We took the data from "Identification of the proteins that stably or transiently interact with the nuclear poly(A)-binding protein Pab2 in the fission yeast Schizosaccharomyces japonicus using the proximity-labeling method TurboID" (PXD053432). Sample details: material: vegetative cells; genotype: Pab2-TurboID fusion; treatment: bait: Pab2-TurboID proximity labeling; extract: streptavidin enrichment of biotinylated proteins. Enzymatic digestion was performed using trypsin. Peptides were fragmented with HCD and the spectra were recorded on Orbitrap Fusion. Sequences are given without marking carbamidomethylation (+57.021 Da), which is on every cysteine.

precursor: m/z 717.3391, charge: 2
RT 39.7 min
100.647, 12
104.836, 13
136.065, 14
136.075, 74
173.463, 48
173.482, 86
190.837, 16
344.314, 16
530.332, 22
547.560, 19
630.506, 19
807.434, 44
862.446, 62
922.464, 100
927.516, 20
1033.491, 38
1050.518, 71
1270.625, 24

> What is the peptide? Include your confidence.
1. YGYQDNYEILR (prob. 99%)

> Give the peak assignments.
136.075 Y immonium, 530.332 y4, 807.434 y6, 922.464 y7, 1033.491 y8-NH3, 1050.518 y8, 1270.625 y10